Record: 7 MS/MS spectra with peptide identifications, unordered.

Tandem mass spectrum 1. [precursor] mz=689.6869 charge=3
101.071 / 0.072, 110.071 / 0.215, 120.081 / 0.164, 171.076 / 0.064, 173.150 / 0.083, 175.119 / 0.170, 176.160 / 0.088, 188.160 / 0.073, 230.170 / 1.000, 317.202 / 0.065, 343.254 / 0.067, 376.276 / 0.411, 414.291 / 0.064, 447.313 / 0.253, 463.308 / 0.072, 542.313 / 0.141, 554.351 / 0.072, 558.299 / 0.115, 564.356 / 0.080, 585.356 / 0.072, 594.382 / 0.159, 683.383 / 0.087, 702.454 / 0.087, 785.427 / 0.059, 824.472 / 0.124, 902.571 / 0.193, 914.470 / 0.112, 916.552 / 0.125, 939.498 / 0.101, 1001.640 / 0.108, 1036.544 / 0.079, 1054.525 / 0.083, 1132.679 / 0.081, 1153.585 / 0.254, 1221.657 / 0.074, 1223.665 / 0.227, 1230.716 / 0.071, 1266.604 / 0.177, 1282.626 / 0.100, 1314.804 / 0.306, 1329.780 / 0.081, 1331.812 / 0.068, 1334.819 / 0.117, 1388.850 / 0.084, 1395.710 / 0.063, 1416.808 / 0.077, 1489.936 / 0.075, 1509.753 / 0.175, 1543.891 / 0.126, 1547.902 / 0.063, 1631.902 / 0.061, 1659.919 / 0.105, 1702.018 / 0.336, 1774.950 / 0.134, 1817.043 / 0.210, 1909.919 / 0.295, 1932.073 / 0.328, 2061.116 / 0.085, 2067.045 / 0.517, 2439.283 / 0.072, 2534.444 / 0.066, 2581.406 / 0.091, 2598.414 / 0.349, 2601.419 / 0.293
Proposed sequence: [TMT6plex]-AFTGREFDELNPSAQR [90%]
Mods: a TMT 6/10/11-plex tag on the N-terminus
Calculated mass: 2066.0384 Da
Backbone bonds with an ion: 5 of 15
What each peak is: [(230.17, "cleaved tag"), (2067.05, "p"), (1153.59, "b8"), (1509.75, "b11"), (175.12, "y1"), (120.08, "F immonium"), (558.30, "y5"), (914.47, "y8"), (1282.63, "b9"), (101.07, "Q immonium"), (1395.71, "b10"), (785.43, "y7")]

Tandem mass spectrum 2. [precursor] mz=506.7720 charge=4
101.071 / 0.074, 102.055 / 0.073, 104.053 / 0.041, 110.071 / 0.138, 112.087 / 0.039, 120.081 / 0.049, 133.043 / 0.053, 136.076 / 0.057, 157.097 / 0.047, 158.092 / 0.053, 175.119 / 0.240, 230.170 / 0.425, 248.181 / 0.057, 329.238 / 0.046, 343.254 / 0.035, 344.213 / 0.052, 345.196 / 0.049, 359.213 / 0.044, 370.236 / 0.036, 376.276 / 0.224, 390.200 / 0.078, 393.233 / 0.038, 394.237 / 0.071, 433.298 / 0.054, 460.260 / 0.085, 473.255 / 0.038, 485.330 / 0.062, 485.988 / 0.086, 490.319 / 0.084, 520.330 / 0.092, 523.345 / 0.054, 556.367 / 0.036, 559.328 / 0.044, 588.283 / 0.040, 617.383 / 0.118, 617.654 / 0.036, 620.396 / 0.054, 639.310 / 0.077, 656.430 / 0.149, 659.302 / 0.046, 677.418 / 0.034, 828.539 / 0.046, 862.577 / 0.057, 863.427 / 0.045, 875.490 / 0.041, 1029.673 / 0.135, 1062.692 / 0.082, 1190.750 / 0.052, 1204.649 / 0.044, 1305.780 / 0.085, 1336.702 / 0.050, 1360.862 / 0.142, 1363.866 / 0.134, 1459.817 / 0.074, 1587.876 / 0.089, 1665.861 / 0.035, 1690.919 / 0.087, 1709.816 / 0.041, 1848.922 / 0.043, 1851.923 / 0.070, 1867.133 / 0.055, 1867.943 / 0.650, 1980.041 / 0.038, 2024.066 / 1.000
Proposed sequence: [TMT6plex]-ETVEREK[TMT6plex]EQMMR [90%]
Mods: a TMT 6/10/11-plex tag on the N-terminus and a TMT 6/10/11-plex tag on K7
Calculated mass: 2023.0596 Da
Backbone bonds with an ion: 7 of 11
What each peak is: [(2024.07, "p"), (230.17, "cleaved tag"), (175.12, "y1"), (1587.88, "b9"), (460.26, "b2"), (101.07, "Q immonium"), (1459.82, "b8"), (102.06, "E immonium"), (158.09, "y1-NH3"), (1336.70, "y8"), (359.21, "b1"), (559.33, "b3"), (104.05, "M immonium"), (112.09, "R-NH3 immonium"), (1665.86, "y11")]

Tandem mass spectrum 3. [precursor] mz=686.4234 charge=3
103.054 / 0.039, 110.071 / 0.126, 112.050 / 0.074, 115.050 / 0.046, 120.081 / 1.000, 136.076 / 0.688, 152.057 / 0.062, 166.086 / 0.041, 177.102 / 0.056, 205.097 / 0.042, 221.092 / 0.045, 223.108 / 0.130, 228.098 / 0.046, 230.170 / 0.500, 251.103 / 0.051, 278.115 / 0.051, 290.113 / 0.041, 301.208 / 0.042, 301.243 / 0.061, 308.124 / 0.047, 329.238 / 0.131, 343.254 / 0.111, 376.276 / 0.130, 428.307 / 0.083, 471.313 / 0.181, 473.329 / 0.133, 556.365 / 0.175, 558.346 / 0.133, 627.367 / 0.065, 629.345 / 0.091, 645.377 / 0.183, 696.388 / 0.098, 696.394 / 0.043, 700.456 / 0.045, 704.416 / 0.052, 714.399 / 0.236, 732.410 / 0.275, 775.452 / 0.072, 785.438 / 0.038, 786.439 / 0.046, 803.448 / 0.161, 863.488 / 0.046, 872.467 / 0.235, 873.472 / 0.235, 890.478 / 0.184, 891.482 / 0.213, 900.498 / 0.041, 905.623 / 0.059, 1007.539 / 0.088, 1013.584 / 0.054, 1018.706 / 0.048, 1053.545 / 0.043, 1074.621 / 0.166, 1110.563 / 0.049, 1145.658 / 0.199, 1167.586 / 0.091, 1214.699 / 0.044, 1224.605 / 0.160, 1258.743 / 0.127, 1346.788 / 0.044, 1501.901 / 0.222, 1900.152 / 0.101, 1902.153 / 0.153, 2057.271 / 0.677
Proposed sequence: [TMT6plex]-VVQPQEEIATK[TMT6plex]K[TMT6plex] [90%]
Mods: a TMT 6/10/11-plex tag on the N-terminus, a TMT 6/10/11-plex tag on K11 and a TMT 6/10/11-plex tag on K12
Calculated mass: 2056.2501 Da
Backbone bonds with an ion: 6 of 11
What each peak is: [(230.17, "cleaved tag"), (1501.90, "y9"), (556.37, "b3"), (329.24, "b1"), (376.28, "y1"), (428.31, "b2"), (301.24, "a1"), (905.62, "y4"), (1018.71, "y5")]

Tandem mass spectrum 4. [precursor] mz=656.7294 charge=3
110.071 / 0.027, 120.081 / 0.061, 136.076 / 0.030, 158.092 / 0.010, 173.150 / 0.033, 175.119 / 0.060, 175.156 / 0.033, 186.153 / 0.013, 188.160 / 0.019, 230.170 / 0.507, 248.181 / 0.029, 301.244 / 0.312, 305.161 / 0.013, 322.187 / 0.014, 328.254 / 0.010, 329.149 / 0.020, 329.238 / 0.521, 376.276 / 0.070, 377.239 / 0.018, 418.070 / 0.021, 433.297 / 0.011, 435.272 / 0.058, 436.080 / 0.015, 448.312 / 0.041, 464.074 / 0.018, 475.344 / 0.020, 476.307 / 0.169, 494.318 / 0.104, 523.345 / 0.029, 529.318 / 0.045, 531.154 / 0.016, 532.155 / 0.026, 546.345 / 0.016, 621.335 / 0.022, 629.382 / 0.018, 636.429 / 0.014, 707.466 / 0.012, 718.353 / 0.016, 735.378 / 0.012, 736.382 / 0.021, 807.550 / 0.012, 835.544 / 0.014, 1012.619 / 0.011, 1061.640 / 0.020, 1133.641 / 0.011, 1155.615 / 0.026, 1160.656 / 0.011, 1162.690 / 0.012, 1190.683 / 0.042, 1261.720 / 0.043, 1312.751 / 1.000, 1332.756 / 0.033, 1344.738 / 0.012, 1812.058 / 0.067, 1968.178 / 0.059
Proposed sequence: [TMT6plex]-FK[TMT6plex]TPEEAALFK[TMT6plex] [90%]
Mods: a TMT 6/10/11-plex tag on the N-terminus, a TMT 6/10/11-plex tag on K2 and a TMT 6/10/11-plex tag on K11
Calculated mass: 1967.1700 Da
Backbone bonds with an ion: 8 of 10
What each peak is: [(230.17, "cleaved tag"), (376.28, "y1"), (120.08, "F immonium"), (1968.18, "p"), (1261.72, "b7"), (1190.68, "b6"), (1332.76, "b8"), (523.35, "y2"), (1061.64, "b5"), (377.24, "b1"), (835.54, "b3"), (636.43, "y3"), (707.47, "y4"), (807.55, "a3"), (1162.69, "a6"), (1133.64, "y8")]

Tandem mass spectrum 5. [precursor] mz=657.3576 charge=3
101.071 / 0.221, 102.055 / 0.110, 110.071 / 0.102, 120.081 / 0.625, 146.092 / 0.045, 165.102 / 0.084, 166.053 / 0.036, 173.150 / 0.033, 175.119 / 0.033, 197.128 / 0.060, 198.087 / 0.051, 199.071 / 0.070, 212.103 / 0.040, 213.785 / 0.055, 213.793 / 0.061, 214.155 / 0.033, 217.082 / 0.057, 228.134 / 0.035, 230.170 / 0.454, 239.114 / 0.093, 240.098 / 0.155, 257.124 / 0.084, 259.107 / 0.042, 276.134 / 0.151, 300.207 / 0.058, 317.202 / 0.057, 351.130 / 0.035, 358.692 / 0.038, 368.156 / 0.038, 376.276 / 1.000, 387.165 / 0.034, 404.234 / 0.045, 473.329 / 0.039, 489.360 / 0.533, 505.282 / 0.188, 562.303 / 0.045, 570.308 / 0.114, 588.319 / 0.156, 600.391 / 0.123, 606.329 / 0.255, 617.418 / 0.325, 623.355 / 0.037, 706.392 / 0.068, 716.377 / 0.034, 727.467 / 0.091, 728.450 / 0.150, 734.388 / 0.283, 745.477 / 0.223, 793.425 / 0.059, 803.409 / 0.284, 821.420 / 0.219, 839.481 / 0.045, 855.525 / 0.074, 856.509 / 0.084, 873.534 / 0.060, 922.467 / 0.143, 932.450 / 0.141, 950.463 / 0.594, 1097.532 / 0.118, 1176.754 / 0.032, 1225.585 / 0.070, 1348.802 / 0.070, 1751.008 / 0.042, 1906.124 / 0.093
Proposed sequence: [TMT6plex]-SSTTQSEFQQQIK[TMT6plex] [99%]
Mods: a TMT 6/10/11-plex tag on the N-terminus and a TMT 6/10/11-plex tag on K13
Calculated mass: 1969.0522 Da
Backbone bonds with an ion: 12 of 12
What each peak is: [(376.28, "y1"), (120.08, "F immonium"), (950.46, "b7"), (489.36, "y2"), (230.17, "cleaved tag"), (617.42, "y3"), (803.41, "b6-H2O"), (734.39, "b5"), (606.33, "b4"), (745.48, "y4"), (101.07, "Q immonium"), (821.42, "b6"), (505.28, "b3"), (588.32, "b4-H2O"), (276.13, "internal-FQ"), (728.45, "y4-NH3"), (922.47, "a7"), (932.45, "b7-H2O"), (600.39, "y3-NH3"), (1097.53, "b8"), (102.06, "E immonium"), (727.47, "y4-H2O"), (856.51, "y5-NH3"), (257.12, "internal-QQ"), (1225.59, "b9"), (199.07, "internal-SE-H2O"), (706.39, "a5"), (873.53, "y5"), (793.43, "a6"), (217.08, "internal-SE"), (317.20, "b1"), (404.23, "b2"), (716.38, "b5-H2O")]

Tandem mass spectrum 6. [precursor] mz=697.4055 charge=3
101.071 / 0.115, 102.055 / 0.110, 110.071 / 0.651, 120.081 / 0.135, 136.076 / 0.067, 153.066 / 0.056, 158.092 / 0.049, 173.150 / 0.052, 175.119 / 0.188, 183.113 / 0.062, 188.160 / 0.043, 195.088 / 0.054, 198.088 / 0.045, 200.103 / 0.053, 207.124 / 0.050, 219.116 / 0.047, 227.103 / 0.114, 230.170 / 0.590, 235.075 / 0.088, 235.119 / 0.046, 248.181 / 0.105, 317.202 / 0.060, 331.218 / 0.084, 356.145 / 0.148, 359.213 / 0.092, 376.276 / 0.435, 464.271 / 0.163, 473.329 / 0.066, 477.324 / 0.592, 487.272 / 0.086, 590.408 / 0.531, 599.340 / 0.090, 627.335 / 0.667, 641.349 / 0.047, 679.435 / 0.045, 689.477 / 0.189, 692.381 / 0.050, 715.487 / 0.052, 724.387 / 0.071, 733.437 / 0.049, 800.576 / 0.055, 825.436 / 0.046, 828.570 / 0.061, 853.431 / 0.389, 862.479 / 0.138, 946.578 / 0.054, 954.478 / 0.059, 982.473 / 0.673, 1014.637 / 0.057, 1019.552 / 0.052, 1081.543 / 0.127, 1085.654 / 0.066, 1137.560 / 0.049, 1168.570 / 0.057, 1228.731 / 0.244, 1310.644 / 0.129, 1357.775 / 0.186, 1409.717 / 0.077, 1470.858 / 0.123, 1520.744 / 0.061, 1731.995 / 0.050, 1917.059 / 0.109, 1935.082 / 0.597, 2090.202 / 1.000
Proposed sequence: [TMT6plex]-EQIGK[TMT6plex]VDEIFGQLR [90%]
Mods: a TMT 6/10/11-plex tag on the N-terminus and a TMT 6/10/11-plex tag on K5
Calculated mass: 2089.1937 Da
Backbone bonds with an ion: 7 of 13
What each peak is: [(2090.20, "p"), (230.17, "cleaved tag"), (1228.73, "b7"), (175.12, "y1"), (1357.78, "b8"), (862.48, "y7"), (120.08, "F immonium"), (1470.86, "b9"), (101.07, "Q immonium"), (102.06, "E immonium"), (359.21, "b1"), (487.27, "b2"), (331.22, "a1"), (1014.64, "b5"), (1732.00, "y13"), (733.44, "y6"), (158.09, "y1-NH3")]

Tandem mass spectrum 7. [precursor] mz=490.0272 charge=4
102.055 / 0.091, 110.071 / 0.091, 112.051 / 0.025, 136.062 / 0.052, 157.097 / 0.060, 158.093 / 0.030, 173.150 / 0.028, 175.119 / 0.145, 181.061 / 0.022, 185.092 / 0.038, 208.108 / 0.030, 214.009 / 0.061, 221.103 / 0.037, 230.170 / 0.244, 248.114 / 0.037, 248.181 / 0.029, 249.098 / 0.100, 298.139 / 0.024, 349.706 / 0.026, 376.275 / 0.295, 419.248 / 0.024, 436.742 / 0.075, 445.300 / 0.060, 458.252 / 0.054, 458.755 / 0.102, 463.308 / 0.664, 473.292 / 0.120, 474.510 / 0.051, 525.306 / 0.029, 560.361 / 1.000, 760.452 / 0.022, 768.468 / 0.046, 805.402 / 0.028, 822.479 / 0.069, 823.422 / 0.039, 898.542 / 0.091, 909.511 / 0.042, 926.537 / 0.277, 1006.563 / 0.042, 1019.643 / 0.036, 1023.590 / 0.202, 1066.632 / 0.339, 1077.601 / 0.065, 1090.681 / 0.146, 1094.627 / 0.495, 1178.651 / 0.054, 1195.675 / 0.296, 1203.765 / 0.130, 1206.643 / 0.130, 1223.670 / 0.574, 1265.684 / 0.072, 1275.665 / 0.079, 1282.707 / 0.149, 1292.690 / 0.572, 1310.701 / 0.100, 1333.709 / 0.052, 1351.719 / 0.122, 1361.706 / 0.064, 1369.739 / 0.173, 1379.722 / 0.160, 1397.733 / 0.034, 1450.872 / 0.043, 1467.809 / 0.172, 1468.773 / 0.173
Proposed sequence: [TMT6plex]-RRPESAPAESSPSK[TMT6plex] [99%]
Mods: a TMT 6/10/11-plex tag on the N-terminus and a TMT 6/10/11-plex tag on K14
Calculated mass: 1956.0794 Da
Backbone bonds with an ion: 9 of 13
What each peak is: [(560.36, "y3"), (463.31, "y2"), (1223.67, "b9"), (1292.69, "b10-H2O"), (1094.63, "b8"), (1066.63, "a8"), (1195.68, "a9"), (376.28, "y1"), (926.54, "b6"), (230.17, "cleaved tag"), (1023.59, "b7"), (1369.74, "a11"), (1379.72, "b11-H2O"), (1282.71, "a10"), (1206.64, "b9-NH3"), (458.76, "y7-H2O^2"), (1310.70, "b10"), (102.06, "E immonium"), (898.54, "a6"), (1077.60, "b8-NH3"), (445.30, "y2-H2O"), (157.10, "internal-SP-CO"), (768.47, "b4"), (909.51, "b6-NH3"), (1006.56, "b7-NH3"), (185.09, "internal-SP"), (1397.73, "b11"), (298.14, "internal-PAE"), (419.25, "b5-H2O^2")]

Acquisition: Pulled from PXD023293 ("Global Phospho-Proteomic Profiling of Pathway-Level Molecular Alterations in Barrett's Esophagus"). Species sampled: Homo sapiens. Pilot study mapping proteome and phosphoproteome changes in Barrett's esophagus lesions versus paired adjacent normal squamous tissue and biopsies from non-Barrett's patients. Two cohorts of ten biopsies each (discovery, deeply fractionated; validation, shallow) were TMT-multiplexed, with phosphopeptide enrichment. The digestion used trypsin. Instrument of acquisition: Q Exactive HF-X. Fragment m/z values are singly charged equivalents where a charge could be assigned, and as recorded otherwise.